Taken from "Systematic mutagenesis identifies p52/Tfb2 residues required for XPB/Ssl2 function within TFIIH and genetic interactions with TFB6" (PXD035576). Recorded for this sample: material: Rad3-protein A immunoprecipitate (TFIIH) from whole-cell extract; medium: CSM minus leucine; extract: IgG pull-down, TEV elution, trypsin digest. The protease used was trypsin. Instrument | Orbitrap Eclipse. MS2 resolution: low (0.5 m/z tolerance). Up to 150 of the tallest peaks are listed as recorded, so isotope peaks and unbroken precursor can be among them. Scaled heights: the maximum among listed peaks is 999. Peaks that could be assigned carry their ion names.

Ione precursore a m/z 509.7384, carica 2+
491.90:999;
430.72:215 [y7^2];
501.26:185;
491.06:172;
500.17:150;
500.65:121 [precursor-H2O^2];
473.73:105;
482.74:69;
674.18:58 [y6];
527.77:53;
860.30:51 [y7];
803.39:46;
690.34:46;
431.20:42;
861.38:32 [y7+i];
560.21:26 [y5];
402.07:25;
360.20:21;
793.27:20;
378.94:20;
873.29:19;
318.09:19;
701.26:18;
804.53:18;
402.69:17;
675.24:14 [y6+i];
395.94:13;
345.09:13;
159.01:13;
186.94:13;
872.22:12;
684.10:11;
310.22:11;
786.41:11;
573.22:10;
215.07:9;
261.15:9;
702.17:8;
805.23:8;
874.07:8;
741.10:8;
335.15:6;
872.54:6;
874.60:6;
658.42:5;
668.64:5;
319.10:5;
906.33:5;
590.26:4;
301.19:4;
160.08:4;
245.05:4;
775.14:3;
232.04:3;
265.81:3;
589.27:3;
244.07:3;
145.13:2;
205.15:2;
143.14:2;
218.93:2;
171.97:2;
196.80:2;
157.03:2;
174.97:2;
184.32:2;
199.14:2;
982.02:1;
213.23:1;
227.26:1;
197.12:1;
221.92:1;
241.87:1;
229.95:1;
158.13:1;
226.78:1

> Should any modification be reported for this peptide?
No.

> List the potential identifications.
SAWNNQGNK, 0.99

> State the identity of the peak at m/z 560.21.
At m/z 560.21: y5, corresponding to the last 5 residues (NQGNK), charge 1+.

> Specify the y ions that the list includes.
y5, y6 and y7.

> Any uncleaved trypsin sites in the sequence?
Count: 0.

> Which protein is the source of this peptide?
Transcription elongation factor SPT5 (SPT5, P27692), residues 1043 to 1051.